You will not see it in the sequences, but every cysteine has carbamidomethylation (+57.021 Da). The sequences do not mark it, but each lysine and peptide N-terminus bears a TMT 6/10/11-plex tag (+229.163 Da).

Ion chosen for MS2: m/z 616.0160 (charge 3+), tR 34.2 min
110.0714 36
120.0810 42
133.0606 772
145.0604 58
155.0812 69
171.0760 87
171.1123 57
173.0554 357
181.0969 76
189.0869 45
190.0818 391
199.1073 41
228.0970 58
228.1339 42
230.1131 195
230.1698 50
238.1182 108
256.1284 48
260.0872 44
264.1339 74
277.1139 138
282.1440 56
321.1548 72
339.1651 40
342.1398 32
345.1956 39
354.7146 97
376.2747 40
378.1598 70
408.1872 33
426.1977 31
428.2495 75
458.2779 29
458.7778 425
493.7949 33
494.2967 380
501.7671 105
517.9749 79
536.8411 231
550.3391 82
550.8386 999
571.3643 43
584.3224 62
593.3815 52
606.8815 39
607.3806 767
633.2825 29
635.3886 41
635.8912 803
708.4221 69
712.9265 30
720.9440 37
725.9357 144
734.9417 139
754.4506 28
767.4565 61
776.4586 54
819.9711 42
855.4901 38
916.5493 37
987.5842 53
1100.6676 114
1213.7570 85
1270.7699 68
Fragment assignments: 550.8386: b6^2+, 635.8912: b8^2+, 133.0606: y1, 607.3806: b7^2+, 458.7778: b4^2+, 190.0818: y2, 494.2967: b5^2+, 173.0554: y2-NH3, 725.9357: b10-H2O^2+, 734.9417: b10^2+, 277.1139: y3, 1100.6676: b6, 238.1182: int(GPT-H2O), 171.0760: int(TS-H2O), 1213.7570: b7, 181.0969: int(PT-H2O), 378.1598: y4, 155.0812: int(GP), 1270.7699: b8, 145.0604: int(SG), 171.1123: int(IG), 776.4586: b11-H2O^2+, 987.5842: b5, 230.1698: intact tag, 256.1284: int(GPT), 189.0869: int(TS), 260.0872: y3-NH3, 819.9711: b12-H2O^2+, 199.1073: int(PT), 345.1956: b1, 916.5493: b4, 633.2825: y7
Proposed peptide: DKVDAIIGPTTSGN
Chance of being right: 99%
Modified residues: only the fixed ones; Calculated monoisotopic mass: 1845.0249 Da; Bond coverage: 10 of 13; Peptide ends: one end was not made by the enzyme

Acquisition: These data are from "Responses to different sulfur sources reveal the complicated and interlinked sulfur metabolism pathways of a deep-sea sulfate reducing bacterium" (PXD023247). This one is from Oceanidesulfovibrio marinus. Recorded for this sample: run type: fraction series; strain: CS1; material: cells. The peptides result from digestion with trypsin. The instrument was Q Exactive Plus, and the fragmentation method was HCD.